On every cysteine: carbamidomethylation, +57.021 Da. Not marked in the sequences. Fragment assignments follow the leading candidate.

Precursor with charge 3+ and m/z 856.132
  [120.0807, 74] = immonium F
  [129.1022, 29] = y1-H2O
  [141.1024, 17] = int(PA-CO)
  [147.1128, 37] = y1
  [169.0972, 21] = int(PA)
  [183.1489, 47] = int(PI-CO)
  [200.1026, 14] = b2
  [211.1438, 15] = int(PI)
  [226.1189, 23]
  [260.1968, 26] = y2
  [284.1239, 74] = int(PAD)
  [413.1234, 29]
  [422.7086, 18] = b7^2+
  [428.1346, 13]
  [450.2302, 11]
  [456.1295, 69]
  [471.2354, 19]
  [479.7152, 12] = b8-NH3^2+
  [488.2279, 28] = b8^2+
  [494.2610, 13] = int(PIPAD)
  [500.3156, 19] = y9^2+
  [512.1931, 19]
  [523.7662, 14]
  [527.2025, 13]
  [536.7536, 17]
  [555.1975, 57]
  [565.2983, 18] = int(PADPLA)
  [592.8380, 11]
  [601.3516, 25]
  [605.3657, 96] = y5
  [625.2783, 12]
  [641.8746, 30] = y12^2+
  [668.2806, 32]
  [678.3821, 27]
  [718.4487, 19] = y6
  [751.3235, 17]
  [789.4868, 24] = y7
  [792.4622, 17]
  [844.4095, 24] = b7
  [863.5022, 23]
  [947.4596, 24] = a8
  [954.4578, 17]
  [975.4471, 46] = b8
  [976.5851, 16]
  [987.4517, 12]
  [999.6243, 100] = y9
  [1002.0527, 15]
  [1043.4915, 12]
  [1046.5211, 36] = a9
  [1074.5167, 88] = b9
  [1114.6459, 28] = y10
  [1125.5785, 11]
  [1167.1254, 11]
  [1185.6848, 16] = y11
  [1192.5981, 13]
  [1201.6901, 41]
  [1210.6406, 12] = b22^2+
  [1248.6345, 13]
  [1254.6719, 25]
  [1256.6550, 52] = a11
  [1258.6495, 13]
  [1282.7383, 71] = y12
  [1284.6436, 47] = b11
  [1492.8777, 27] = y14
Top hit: AQSCRLQMVPIPADPLALPFTLK
Confidence in the match: 0.99
PTMs: only the fixed ones | Chemical formula: C116H192N30O31S2 | Intensity explained: 65% | Bond coverage: 13 of 22 | Protein match: GATOR complex protein DEPDC5 isoform X1 (LOC113504386, A0A7E5WNV1) | Protein's organism: Trichoplusia ni | Precursor neutral mass: 2565.374 Da | Order not shown by the fragments: A1-Q2, S3-Q7, P10-I11, P15-L16, P19-T21

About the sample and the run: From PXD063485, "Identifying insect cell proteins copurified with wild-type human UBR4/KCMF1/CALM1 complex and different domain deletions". The sample analysed here came from Trichoplusia ni. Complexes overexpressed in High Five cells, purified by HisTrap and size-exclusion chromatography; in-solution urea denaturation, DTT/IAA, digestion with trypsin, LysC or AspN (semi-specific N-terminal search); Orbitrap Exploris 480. Cleavage enzyme: trypsin. Spectra were acquired by HCD fragmentation; the instrument was Orbitrap Exploris 480.